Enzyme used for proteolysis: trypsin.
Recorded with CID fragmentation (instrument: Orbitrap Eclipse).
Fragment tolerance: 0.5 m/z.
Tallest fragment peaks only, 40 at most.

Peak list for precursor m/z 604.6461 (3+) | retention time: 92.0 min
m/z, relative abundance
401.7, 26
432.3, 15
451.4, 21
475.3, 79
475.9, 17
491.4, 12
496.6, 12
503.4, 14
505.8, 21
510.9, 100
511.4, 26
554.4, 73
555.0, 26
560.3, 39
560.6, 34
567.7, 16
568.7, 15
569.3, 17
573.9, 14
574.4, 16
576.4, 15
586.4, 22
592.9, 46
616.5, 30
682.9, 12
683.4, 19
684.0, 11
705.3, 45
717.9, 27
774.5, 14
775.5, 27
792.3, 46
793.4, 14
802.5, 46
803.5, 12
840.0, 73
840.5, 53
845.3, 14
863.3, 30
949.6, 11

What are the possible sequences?
[+304.2071]-VVLWFASGNRDED
Conf.: confident

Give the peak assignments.
705.3 = y6, 792.3 = y7, 863.3 = y8, 432.3 = y8^2, 505.8 = y9^2, 503.4 = b2, 616.5 = b3, 802.5 = b4, 949.6 = b5, 510.9 = b6^2, 554.4 = b7^2, 717.9 = b10^2, 775.5 = b11^2, 840.0 = b12^2, 573.9 = b8-H2O^2, 475.3 = a2, 793.4 = y7 M+1, 803.5 = b4 M+1

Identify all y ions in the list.
y6, y7, y8 and y9.